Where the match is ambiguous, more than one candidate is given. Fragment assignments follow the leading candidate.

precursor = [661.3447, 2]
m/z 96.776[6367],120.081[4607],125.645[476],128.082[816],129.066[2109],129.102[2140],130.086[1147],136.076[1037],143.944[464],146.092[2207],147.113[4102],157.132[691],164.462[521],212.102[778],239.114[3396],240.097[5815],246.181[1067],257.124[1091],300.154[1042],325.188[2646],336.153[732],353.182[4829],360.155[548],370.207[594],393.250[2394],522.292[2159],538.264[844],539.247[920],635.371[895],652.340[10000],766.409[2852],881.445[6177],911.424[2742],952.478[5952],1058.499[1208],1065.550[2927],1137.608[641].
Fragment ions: y1 (147.113) | y2 (246.181) | y3 (393.250) | y4 (522.292) | y5 (635.371) | y6 (766.409) | y7 (881.445) | y8 (952.478) | y9 (1065.550) | b2 (257.124) | b3 (370.207) | y1-H2O (129.102) | y1-NH3 (130.086) | b2-H2O (239.114) | b2-NH3 (240.097) | b3-NH3 (353.182) | b5-H2O (538.264) | b5-NH3 (539.247) | b8-H2O (911.424) | b9-H2O (1058.499) | prec-H2O(2+) (652.340) | int. LAD (300.154) | imm. F (120.081)
ID: QQLADMIEFVK - 0.99
Modified residues: none | Chemical formula: C59H96N14O18S | Calculated mass: 1320.6748 Da | Precursor mass error: +0.1 ppm | Intensity explained: 77% | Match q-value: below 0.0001 | Organism: Bacillus subtilis | Neutral mass: 1320.675 Da | Stretches of unproven order: none

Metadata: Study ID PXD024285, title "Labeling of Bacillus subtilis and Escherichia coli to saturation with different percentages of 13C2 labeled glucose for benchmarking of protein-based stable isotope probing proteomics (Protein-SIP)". Species in the dataset: Escherichia coli and Bacillus subtilis subsp. subtilis 6051-HGW. Benchmark for protein-based stable isotope probing: Escherichia coli and Bacillus subtilis pure cultures were grown to saturation labeling with glucose in which 0 to 10% was replaced by single-carbon labeled 13C2 glucose (eight levels, triplicate cultures). Proteomes were measured to test algorithms estimating 13C content of peptides. Recorded for this sample: strain: ATCC 6051; material: cells; medium: Bacillus minimal medium with glucose; treatment: glucose-2-13C labeling; dose: 0% 13C2 glucose (natural abundance). Digestion was done with trypsin. Acquisition details: instrument Q Exactive Plus, fragmentation HCD.